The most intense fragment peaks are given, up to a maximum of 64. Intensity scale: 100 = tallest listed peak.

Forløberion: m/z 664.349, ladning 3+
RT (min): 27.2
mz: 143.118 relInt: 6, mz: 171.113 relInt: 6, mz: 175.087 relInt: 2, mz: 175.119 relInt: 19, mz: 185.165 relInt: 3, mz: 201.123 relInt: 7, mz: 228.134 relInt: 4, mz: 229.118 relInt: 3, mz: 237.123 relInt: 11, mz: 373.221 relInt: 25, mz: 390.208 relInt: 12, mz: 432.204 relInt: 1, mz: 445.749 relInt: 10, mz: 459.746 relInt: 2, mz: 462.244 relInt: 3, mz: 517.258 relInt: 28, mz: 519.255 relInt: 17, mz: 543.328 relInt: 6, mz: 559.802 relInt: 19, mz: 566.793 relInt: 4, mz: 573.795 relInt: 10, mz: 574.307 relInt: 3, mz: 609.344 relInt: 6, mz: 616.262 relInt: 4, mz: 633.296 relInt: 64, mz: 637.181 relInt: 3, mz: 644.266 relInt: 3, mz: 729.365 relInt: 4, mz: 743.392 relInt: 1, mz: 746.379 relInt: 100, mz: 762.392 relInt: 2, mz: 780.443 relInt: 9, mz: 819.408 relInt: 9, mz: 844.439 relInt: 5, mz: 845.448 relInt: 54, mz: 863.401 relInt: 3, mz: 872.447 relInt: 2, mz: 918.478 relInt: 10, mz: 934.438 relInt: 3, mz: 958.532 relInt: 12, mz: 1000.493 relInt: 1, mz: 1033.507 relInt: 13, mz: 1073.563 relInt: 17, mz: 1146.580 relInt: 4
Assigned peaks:
175.119,y1
390.208,y3
519.255,y4
633.296,y5
746.379,y6
845.448,y7
958.532,y8
1073.563,y9
171.113,b2
228.134,b3
462.244,b5
762.392,b8
819.408,b9
918.478,b10
459.746,b10 2+
1033.507,b11
517.258,b11 2+
1146.580,b12
573.795,b12 2+
616.262,y5-NH3
729.365,y6-NH3
143.118,a2
201.123,DI-CO internal
229.118,DI internal
Assignment: VAGPHGDKGVDIVLNEQSR [almost certain]
Modifications: none; Calculated monoisotopic mass: 1990.0232 Da; Cleavages seen: 13 of 18; Protein match: Uncharacterized protein (LMXM_34_4710, E9B700); Position in protein: 39-57

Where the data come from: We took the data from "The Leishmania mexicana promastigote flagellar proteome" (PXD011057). The origin of the sample is Leishmania mexicana MHOM/GT/2001/U1103. Sample conditions: run type: fraction series; time: promastigote stage; material: deflagellated cell bodies; extract: detergent-soluble (1% octylglucoside supernatant); fraction: gel slice 3. Digestion of the proteins employed trypsin. Instrument | Q Exactive.